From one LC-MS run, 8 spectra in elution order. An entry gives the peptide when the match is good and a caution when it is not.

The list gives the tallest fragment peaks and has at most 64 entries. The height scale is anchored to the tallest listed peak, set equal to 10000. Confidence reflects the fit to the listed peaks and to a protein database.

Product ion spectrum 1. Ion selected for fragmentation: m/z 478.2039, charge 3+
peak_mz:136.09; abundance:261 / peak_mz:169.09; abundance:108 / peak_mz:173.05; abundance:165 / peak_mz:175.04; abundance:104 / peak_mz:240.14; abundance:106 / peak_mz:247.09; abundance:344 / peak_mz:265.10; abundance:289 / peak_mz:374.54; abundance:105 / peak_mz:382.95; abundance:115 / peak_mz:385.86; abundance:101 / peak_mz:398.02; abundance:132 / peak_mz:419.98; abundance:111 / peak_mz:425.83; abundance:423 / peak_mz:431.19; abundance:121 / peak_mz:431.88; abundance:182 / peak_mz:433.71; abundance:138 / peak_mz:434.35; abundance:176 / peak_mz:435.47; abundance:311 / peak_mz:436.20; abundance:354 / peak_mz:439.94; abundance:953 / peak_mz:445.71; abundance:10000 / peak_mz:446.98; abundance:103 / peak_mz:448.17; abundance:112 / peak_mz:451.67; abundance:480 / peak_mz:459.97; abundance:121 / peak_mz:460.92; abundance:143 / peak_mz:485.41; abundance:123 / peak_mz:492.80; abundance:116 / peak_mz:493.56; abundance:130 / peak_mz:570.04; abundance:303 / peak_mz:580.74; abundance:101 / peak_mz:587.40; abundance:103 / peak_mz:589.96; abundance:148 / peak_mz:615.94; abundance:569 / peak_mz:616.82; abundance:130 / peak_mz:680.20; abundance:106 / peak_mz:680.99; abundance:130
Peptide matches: not identified

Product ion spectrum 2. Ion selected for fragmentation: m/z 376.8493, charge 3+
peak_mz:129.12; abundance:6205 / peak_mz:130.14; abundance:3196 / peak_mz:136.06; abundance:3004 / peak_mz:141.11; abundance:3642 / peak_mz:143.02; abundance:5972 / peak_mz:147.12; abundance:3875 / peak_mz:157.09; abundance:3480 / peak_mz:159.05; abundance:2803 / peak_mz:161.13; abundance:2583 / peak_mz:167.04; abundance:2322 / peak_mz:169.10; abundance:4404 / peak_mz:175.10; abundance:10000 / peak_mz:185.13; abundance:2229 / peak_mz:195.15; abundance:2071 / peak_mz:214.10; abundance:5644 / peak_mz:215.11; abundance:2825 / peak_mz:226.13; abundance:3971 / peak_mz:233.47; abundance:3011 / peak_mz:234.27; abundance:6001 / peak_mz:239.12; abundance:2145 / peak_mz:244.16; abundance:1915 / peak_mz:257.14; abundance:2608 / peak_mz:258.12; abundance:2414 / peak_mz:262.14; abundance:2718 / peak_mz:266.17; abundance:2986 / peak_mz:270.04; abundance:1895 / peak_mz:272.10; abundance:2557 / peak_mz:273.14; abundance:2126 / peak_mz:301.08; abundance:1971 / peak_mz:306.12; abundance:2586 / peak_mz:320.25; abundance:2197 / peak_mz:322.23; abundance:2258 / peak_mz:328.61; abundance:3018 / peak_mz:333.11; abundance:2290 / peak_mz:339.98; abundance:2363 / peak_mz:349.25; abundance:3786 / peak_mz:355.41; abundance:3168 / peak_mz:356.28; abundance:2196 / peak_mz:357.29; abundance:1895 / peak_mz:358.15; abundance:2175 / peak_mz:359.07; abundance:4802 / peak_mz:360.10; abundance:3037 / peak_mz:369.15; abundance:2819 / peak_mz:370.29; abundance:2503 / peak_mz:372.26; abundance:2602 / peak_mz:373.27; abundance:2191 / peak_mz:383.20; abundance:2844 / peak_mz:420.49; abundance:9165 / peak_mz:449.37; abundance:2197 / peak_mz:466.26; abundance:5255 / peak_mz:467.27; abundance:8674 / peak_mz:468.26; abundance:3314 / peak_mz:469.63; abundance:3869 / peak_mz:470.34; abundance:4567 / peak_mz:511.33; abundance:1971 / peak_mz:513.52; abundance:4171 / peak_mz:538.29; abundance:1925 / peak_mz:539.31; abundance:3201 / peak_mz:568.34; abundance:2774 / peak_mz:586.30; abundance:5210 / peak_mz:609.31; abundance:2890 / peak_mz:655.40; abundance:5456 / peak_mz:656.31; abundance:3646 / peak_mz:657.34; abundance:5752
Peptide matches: not identified

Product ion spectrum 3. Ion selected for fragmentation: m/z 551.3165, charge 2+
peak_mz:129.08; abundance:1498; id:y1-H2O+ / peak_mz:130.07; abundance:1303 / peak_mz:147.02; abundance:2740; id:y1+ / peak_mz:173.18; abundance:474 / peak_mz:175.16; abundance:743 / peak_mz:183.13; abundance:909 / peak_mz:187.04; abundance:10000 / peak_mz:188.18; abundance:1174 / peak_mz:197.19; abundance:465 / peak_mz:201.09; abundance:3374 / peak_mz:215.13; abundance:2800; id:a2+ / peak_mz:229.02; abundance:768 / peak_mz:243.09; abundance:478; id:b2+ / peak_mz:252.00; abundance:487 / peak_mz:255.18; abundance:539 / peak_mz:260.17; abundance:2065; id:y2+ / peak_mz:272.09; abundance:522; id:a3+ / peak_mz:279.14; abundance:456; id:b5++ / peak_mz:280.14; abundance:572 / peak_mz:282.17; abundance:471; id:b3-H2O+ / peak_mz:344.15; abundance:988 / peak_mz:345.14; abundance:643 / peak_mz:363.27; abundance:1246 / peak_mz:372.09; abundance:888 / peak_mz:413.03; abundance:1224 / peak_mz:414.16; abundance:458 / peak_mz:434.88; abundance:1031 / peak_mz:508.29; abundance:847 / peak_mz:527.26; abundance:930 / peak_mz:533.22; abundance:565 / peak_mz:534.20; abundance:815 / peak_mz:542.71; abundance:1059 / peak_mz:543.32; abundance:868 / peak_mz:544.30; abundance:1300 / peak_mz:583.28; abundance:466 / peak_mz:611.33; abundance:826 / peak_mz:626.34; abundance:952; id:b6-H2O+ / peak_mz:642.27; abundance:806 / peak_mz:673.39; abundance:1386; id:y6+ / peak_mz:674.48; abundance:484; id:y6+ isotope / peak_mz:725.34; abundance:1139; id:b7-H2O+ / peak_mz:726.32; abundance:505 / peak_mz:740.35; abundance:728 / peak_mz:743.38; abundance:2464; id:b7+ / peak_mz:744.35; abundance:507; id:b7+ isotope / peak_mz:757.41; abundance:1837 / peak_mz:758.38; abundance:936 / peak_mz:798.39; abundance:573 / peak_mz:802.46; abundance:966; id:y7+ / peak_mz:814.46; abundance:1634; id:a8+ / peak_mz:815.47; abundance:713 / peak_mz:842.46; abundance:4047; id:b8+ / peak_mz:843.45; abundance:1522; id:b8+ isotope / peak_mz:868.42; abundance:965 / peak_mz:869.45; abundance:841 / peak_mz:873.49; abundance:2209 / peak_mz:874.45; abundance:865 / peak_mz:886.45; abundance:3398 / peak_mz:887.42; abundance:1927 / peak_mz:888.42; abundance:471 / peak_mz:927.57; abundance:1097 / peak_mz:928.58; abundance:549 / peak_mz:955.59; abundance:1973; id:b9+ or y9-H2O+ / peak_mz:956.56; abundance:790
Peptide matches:
#1 QNGEKSVVLK	strong
Elemental formula: C47H84N14O16; Calculated monoisotopic mass: 1100.6190 Da; Precursor mass error: -0.5 ppm; Source protein: Cytotoxic and regulatory T-cell molecule (Crtam, Q149L7)

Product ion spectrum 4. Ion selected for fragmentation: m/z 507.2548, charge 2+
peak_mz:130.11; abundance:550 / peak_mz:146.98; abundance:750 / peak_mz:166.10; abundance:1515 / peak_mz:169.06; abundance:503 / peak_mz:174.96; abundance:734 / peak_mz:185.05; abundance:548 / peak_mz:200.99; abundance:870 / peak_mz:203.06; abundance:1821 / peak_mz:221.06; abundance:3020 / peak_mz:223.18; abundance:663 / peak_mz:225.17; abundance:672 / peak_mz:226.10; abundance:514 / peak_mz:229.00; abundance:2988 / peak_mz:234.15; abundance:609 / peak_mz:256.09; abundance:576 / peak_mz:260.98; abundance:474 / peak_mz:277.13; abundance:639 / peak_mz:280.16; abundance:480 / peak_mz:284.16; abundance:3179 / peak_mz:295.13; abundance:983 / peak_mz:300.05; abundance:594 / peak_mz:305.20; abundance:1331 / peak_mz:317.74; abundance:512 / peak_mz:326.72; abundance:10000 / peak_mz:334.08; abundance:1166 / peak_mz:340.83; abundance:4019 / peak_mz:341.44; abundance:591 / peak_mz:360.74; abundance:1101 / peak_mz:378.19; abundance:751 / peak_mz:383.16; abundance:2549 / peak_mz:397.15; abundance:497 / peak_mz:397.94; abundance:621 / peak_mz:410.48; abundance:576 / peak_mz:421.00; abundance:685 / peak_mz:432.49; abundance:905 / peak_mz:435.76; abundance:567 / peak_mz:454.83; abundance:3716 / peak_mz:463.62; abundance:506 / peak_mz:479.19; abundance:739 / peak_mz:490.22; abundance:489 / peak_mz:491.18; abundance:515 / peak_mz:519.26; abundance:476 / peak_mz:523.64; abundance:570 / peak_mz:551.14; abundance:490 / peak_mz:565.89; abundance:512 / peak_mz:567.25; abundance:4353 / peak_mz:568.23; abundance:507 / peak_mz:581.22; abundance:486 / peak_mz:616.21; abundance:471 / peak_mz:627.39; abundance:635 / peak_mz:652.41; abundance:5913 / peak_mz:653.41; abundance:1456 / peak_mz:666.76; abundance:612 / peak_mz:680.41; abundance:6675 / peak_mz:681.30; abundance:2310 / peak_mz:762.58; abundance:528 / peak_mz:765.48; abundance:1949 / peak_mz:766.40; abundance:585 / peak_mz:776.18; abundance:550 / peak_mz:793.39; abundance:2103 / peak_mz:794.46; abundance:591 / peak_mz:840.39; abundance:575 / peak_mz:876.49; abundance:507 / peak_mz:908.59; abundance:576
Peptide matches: none found

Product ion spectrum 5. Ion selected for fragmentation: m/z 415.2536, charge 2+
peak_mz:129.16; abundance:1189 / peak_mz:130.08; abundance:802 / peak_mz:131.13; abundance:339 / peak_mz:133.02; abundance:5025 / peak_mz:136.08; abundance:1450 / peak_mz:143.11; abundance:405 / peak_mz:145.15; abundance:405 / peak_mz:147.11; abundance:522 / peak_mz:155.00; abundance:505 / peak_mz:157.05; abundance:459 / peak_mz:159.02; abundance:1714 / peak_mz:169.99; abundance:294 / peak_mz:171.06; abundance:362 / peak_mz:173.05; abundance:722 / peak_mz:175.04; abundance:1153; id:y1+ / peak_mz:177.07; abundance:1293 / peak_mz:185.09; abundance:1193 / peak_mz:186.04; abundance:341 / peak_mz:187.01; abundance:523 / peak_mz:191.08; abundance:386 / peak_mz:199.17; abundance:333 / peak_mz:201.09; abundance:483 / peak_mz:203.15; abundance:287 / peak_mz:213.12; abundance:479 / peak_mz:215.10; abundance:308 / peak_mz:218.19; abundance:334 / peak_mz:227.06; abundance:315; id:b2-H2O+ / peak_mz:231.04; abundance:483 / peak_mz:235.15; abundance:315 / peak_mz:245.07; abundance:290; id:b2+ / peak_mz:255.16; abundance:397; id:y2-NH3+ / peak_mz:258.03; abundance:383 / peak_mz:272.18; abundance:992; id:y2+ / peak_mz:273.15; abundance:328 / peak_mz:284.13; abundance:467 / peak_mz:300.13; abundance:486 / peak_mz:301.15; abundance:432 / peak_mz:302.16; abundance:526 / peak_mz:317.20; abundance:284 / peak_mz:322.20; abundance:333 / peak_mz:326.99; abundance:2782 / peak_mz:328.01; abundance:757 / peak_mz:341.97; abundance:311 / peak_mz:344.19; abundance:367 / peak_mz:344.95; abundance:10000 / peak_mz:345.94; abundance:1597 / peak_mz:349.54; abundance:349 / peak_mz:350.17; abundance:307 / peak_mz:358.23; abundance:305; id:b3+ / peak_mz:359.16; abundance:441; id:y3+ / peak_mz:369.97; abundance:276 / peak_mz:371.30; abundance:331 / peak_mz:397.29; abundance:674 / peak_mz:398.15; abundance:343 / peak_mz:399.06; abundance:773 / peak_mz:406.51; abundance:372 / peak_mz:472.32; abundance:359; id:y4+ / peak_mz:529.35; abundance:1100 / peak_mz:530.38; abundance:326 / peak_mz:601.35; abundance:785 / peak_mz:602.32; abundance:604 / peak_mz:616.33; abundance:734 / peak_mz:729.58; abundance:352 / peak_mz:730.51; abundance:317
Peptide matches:
#1 MLLLSPR	weak

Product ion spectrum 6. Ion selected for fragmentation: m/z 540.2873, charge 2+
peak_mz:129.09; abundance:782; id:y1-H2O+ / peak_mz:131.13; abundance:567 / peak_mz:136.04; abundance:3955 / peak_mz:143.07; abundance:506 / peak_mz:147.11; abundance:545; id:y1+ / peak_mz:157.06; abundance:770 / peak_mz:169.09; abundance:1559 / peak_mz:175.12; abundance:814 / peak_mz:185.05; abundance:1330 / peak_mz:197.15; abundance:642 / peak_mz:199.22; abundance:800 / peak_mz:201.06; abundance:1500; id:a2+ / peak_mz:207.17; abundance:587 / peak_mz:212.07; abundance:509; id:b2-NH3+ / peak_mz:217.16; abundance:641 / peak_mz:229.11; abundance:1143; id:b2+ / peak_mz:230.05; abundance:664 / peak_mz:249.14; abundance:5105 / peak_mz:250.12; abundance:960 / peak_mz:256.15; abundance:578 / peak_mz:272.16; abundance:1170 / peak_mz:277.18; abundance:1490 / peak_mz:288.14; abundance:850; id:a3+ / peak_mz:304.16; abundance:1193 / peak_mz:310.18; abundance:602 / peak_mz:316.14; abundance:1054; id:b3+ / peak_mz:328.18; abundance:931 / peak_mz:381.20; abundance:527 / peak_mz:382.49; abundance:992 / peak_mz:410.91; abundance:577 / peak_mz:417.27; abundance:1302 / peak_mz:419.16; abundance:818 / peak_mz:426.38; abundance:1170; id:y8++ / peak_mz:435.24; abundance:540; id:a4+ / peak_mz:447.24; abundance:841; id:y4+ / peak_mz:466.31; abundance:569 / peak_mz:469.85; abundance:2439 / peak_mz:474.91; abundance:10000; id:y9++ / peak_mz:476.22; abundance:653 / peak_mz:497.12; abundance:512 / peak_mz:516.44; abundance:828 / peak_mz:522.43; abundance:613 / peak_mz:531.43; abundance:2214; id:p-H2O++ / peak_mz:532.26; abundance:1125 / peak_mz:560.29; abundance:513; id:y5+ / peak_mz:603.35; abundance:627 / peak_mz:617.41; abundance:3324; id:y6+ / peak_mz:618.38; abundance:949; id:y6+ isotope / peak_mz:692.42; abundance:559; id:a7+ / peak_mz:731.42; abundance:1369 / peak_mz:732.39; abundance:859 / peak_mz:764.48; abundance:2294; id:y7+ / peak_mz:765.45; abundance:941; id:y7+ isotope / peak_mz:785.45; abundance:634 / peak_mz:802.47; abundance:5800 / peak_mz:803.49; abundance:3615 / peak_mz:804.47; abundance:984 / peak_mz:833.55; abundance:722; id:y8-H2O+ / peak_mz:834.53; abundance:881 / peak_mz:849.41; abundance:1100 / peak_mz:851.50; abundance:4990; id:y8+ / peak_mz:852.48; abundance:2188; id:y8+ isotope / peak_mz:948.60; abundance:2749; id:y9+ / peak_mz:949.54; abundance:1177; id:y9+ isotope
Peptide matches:
#1 MPSFGLSRGK	very strong
Elemental formula: C47H78N14O13S; Calculated monoisotopic mass: 1078.5593 Da; Precursor mass error: +0.6 ppm; Source protein: Periaxin (Prx, O55103)

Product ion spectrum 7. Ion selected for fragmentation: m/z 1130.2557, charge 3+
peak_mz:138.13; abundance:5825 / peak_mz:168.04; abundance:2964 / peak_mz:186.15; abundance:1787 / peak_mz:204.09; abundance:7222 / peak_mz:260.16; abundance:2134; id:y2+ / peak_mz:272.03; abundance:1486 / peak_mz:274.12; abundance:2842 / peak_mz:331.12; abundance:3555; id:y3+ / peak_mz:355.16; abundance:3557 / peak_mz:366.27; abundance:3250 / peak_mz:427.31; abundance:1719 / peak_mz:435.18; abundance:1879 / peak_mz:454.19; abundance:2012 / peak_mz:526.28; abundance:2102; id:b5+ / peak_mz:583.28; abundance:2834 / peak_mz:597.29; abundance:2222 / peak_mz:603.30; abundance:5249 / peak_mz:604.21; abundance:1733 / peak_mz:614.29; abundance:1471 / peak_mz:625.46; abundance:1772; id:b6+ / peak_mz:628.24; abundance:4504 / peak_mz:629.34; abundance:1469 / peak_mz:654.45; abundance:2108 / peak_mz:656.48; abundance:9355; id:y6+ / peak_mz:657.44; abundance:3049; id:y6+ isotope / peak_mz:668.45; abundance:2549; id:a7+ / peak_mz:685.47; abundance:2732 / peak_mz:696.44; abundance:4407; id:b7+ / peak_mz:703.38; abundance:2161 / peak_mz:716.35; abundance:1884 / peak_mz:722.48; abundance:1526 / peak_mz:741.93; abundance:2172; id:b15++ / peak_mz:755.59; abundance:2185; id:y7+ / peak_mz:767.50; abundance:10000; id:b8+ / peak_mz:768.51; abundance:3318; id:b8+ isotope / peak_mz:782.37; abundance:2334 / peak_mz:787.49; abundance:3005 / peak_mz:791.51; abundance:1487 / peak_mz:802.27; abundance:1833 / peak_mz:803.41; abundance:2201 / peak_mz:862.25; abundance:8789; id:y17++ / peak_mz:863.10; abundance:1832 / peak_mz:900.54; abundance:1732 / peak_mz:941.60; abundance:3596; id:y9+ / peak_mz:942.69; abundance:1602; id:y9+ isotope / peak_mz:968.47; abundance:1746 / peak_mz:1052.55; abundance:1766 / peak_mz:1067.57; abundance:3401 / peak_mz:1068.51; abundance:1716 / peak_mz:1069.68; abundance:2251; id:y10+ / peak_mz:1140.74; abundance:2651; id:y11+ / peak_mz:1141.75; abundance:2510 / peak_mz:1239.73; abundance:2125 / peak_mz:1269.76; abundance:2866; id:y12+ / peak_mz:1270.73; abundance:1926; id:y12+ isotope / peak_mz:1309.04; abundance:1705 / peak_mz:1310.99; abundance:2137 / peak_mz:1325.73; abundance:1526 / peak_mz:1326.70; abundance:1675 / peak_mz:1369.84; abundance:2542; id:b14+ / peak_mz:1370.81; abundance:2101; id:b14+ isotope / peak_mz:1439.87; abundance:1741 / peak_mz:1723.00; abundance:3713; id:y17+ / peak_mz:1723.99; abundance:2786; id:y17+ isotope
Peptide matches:
#1 VPTLDVAAPSM(ox)GVDLALPGAEVEAQGEVPEVALK	strong
Elemental formula: C149H246N36O51S; Calculated monoisotopic mass: 3387.7483 Da; Precursor mass error: -0.9 ppm; Source protein: Periaxin (Prx, O55103)

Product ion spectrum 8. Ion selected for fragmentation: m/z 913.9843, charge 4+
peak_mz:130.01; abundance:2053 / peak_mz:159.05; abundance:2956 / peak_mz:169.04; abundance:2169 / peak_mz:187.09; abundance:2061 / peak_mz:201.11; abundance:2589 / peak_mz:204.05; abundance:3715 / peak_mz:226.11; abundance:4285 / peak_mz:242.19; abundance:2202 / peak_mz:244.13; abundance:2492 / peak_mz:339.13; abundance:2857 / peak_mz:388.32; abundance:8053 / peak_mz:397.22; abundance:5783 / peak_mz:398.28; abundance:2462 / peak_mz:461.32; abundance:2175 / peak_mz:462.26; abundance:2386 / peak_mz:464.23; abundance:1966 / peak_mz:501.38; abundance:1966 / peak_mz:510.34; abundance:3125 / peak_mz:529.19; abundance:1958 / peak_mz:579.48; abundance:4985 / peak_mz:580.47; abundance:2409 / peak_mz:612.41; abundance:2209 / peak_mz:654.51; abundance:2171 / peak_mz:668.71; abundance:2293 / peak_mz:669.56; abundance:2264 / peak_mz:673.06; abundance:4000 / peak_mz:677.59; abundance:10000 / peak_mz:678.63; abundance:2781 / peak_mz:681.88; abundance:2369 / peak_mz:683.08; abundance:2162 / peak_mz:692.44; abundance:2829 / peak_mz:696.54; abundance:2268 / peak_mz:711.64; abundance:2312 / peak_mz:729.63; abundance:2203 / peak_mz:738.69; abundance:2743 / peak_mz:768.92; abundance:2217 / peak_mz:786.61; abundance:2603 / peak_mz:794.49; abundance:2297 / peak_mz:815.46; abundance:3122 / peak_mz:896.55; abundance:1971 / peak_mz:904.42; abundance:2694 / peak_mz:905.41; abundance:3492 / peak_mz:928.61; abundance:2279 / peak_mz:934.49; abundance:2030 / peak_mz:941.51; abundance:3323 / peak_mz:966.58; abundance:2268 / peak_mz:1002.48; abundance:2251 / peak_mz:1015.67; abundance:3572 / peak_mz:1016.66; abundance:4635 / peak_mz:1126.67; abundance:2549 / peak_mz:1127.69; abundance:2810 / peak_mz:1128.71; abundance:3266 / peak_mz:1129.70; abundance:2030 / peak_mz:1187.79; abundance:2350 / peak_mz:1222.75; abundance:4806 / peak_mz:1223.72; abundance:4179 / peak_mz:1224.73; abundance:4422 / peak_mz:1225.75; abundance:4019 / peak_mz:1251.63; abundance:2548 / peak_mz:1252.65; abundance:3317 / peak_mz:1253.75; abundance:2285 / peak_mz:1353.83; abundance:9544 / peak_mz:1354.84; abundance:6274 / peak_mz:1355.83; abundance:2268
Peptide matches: unassigned

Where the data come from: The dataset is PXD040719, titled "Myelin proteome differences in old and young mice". In terms of species, the sample is from Mus musculus. The sample: strain: C57BL/6J; material: sciatic nerve myelin fraction (pooled nerves); extract: myelin isolated by sucrose gradient ultracentrifugation. Enzymatic digestion was performed using trypsin. MS/MS on Orbitrap Fusion Lumos, fragmentation by HCD. Fragment masses are of low resolution, good to about 0.5 m/z.